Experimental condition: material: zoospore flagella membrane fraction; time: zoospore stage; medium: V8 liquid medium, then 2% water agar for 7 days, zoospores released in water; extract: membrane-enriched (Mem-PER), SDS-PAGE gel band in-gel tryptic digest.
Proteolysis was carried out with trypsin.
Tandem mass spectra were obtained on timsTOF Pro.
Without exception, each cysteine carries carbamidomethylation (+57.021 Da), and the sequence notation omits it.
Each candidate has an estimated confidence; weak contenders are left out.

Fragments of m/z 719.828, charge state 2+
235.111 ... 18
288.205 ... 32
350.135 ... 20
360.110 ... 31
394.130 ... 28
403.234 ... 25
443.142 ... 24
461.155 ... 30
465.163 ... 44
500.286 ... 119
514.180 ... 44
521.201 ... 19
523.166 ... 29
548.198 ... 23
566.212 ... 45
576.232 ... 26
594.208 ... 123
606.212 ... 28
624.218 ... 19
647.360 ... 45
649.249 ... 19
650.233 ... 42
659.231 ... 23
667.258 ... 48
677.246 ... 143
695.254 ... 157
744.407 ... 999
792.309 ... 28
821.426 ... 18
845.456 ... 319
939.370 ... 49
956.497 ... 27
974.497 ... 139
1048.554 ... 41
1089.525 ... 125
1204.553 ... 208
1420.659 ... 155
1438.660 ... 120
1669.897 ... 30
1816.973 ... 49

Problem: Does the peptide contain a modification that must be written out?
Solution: No modifications to list.

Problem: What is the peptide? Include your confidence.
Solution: AYDDETPFPDLR (prob. 0.99)

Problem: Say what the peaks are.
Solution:
- 235.11: b2
- 288.21: y2
- 350.14: b3
- 403.23: y3
- 461.16: internal DDET
- 465.16: b4
- 500.29: y4
- 523.17: internal YDDE
- 566.21: a5
- 594.21: b5
- 647.36: y5
- 667.26: a6
- 677.25: b6-H2O
- 695.25: b6
- 744.41: y6
- 792.31: b7
- 845.46: y7
- 939.37: b8
- 956.50: y8-H2O
- 974.50: y8
- 1089.53: y9
- 1204.55: y10
- 1438.66: precursor

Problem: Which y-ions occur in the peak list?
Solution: y2, y3, y4, y5, y6, y7, y8, y9 and y10.

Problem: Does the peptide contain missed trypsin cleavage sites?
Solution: There are none.

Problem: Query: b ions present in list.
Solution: b2, b3, b4, b5, b6, b7 and b8.

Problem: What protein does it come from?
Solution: Uncharacterized protein (L917_14361, W2KMC9), residues 198 to 209 (shared; other genes: 1).